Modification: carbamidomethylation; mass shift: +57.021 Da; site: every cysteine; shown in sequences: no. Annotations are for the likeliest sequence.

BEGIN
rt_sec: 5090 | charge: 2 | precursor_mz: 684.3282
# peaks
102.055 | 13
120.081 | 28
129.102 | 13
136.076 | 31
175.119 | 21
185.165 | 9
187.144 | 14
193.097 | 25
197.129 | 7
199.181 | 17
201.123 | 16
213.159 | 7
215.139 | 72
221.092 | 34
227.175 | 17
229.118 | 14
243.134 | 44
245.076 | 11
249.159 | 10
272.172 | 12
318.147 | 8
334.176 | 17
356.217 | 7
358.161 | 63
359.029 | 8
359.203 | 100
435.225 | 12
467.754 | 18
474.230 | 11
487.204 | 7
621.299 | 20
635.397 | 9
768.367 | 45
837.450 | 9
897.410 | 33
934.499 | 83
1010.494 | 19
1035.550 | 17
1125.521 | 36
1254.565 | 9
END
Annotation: y1 +R = 175.119, y3 +PS = 359.203, y4 +D = 474.230, y5 +F = 621.299, y6 +F = 768.367, y7 +E = 897.410, y8 +L = 1010.494, y9 +D = 1125.521, y10 +E = 1254.565, b2 +IE = 243.134, b3 +D = 358.161, a2 = 215.139, internal DL-CO = 201.123, internal DL = 229.118, internal ED = 245.076, internal EDLE = 487.204, imm(E) = 102.055, imm(F) = 120.081
Candidate: IEDLEFFDPSR, probability 99%
Chemical formula: C62H90N14O21
Calculated monoisotopic mass: 1366.6405 Da
Mass error: +1.0 ppm
Share of listed intensity explained: 60%
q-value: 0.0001
Protein match: signal-recognition-particle GTPase (GL50803_0015156, A8B6W3)
Measured neutral mass: 1366.642 Da
Stretches of unproven order: P9-S10

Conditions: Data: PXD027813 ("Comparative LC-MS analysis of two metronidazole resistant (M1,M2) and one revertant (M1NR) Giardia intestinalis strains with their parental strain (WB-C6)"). Species of origin: Giardia lamblia ATCC 50803. The sample: material: trophozoite cells; medium: TYI-S-33; strain: WB-C6; genotype: parental, metronidazole sensitive. Digestion was done with trypsin. Instrument: Q Exactive Plus; fragmentation: HCD.